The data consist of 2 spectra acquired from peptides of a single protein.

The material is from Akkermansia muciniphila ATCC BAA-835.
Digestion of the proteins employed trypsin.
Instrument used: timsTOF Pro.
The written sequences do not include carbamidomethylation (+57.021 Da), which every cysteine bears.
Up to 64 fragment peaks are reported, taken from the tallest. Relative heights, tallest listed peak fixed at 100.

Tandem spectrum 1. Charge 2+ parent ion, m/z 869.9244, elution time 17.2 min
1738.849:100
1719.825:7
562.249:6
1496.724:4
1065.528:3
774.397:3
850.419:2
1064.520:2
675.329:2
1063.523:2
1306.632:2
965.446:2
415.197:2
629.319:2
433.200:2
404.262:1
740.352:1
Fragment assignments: y3 = 404.26; y7 = 850.42; y8 = 965.45; y9 = 1064.52; y11 = 1306.63; y12 = 1496.72; b3 = 433.20; b4 = 562.25; b5 = 675.33; b6 = 774.40; y12-NH3^2+ = 740.35; b3-H2O = 415.20; y9 isotope = 1065.53
Best candidate: ELW(kyn)EIVDTSEETRK - 90%

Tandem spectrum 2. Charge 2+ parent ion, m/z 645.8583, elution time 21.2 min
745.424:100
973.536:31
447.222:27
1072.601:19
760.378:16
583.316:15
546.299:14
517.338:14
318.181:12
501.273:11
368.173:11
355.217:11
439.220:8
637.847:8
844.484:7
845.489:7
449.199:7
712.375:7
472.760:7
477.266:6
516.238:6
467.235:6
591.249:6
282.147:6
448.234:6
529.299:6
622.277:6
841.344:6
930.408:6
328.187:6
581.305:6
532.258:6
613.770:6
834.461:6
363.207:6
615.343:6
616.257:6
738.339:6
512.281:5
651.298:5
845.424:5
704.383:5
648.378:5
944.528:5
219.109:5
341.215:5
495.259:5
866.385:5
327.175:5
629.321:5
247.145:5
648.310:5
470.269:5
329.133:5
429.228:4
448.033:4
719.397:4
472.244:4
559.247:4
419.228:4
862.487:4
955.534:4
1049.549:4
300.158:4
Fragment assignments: y5 = 517.34; y6 = 648.38; y7 = 745.42; y8 = 844.48; y9 = 973.54; y10 = 1072.60; b2 = 219.11; b3 = 318.18; b4 = 447.22; b5 = 546.30; b8 = 845.42; y9-H2O = 955.53; a4 = 419.23; FV internal = 247.15; VEV internal = 328.19; y8 isotope = 845.49
Best candidate: AFVEVPMAVSIK - 99%

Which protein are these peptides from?
Glycosyl hydrolase family 109 protein 1 (Amuc_0017, B2UL75).

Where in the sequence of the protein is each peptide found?
AFVEVPMAVSIK (172-183), ELWEIVDTSEETRK (184-197).

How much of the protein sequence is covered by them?
26 of the 481 residues, or 5%.